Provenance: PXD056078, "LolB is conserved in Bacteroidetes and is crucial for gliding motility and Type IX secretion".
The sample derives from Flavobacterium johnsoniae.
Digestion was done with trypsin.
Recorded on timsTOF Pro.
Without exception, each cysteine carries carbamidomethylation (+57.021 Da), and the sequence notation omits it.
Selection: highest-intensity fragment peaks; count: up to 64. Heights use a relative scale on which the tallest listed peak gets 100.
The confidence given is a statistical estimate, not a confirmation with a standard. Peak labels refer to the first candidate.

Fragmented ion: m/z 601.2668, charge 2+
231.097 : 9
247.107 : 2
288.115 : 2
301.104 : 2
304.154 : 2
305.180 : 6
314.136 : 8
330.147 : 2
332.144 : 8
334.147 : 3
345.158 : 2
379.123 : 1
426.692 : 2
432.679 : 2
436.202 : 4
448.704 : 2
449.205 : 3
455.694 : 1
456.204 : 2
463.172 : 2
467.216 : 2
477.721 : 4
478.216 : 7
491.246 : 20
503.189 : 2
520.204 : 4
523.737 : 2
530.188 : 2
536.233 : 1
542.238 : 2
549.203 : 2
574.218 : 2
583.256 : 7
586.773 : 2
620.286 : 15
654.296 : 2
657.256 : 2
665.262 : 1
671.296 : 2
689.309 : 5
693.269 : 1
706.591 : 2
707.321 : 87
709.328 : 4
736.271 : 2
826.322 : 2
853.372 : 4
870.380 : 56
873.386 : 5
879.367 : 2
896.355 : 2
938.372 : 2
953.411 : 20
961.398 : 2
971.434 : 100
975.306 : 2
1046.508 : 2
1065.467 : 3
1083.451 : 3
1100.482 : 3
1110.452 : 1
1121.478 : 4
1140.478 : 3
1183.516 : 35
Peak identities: 231.10 = b2, 304.15 = a3, 305.18 = y3, 314.14 = b3-H2O, 332.14 = b3, 345.16 = y7-H2O 2+, 426.69 = y8-H2O 2+, 491.25 = y5, 620.29 = y6, 689.31 = y7-H2O, 693.27 = b6-H2O, 707.32 = y7, 870.38 = y8, 953.41 = y9-H2O, 971.43 = y9, 1083.45 = y10-NH3, 1100.48 = y10
Proposed peptide: TETYSEGESAK (high, 99%)
Calculated monoisotopic mass: 1200.5146 Da | Intensity explained: 70% | Bond coverage: 7 of 10 | From protein: Cytochrome c (SAMN05444388_108134, A0A1M5RGK7) | Location: 28-38